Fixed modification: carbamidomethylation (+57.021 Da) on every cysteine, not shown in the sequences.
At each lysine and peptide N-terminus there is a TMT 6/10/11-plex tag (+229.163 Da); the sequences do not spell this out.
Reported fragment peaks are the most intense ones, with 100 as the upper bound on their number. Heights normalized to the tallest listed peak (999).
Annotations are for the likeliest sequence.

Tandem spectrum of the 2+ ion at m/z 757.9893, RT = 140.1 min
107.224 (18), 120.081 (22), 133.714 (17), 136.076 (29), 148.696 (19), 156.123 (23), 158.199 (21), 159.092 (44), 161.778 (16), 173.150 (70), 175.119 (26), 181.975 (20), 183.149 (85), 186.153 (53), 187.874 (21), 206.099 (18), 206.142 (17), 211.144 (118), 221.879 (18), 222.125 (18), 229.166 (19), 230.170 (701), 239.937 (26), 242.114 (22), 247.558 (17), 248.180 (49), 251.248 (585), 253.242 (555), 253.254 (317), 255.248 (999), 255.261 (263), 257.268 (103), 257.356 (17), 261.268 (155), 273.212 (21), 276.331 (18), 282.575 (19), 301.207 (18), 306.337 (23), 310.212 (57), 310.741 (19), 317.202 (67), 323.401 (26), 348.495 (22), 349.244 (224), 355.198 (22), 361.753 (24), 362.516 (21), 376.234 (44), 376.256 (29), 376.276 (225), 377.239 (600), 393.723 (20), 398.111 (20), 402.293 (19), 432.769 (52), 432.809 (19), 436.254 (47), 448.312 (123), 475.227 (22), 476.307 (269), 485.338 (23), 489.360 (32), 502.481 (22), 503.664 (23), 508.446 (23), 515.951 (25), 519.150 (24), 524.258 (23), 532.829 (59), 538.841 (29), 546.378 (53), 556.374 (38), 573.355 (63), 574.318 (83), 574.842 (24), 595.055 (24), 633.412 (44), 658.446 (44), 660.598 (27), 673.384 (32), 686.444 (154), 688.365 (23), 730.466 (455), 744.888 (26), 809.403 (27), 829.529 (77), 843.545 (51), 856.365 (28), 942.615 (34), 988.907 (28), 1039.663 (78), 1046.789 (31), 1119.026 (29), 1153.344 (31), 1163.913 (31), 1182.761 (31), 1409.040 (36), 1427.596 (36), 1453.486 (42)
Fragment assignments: 120.081 = immonium F | 230.170 = tag ion | 242.114 = int(PSG) | 310.212 = int(VPI) | 349.244 = a1 | 355.198 = int(PSGI) | 376.276 = y1 | 377.239 = b1 | 448.312 = a2 | 476.307 = b2 | 489.360 = y2 | 546.378 = y3 | 573.355 = b3 | 633.412 = y4 | 658.446 = a4 | 686.444 = b4 | 730.466 = y5 | 829.529 = y6 | 942.615 = y7 | 1039.663 = y8
Call: FVPIVPSGIK (0.99)
Mods: only the fixed ones | Mass error: +0.2 ppm | Intensity explained: 39% | Neutral mass: 1513.964 Da | Order not fixed by the main ion series: none

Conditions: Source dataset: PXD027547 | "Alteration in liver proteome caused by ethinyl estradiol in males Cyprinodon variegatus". The biological material was derived from Cyprinodon variegatus. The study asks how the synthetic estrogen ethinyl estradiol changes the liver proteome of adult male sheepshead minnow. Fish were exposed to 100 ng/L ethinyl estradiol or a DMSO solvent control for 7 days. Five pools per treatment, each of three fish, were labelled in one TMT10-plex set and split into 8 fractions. Experimental condition: run type: fraction series; material: liver; sex: male; TMT mix: 5 ethinyl estradiol 100 ng/L pools and 5 solvent control (DMSO) pools; time: 7 days exposure. Cleavage enzyme: trypsin. These spectra were measured on LTQ Orbitrap Elite.